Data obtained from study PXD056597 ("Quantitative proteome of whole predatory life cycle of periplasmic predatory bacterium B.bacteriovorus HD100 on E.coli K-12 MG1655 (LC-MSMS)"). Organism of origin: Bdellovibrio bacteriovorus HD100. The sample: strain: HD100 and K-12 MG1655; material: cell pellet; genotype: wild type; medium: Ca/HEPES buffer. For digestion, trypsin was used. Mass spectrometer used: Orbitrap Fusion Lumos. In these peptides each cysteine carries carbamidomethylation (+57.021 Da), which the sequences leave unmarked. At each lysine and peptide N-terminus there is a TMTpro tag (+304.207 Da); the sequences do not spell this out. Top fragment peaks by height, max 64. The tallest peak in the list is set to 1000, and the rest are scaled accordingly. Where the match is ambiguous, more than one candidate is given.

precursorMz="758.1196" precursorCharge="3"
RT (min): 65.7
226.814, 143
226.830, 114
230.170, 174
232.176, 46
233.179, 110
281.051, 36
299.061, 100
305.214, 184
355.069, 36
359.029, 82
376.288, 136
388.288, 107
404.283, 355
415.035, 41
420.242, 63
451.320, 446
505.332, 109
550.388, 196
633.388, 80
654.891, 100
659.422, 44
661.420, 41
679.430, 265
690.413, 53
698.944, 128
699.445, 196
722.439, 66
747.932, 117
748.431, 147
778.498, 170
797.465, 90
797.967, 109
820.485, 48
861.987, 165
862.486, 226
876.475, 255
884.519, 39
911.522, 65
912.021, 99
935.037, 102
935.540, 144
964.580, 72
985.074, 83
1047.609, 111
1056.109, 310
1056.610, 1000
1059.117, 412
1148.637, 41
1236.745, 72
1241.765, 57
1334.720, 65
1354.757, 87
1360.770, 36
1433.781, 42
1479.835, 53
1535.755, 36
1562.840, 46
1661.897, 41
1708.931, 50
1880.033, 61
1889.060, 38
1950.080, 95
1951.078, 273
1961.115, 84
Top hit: VTQGADKWVEVK
Reliability: 99%
Mods: only the fixed ones; Theoretical neutral mass: 2271.3409 Da; Cleavages seen: 10 of 11; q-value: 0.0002; From protein: tRNA (guanosine(18)-2'-O)-methyltransferase (spoU, Q6MNP1); Location: 91-102; Organism: Bdellovibrio bacteriovorus; Observed mass: 2271.337 Da; Order taken from the database: A5-D6
Fragment ions:
cleaved tag 305.214
a1 376.288
b1 404.283
y1 451.320
b2 505.332
y2 550.388
b3 633.388
b7²⁺ 654.891
y3-H2O 661.420
y3 679.430
b4 690.413
y6²⁺ 698.944
y6²⁺ isotope 699.445
b8²⁺ 747.932
b8²⁺ isotope 748.431
y4 778.498
b9²⁺ 797.465
b9²⁺ isotope 797.967
y9²⁺ 820.485
b10²⁺ 861.987
b10²⁺ isotope 862.486
b6 876.475
y10²⁺ 884.519
b11²⁺ 911.522
b11²⁺ isotope 912.021
y11²⁺ 935.037
y11²⁺ isotope 935.540
y5 964.580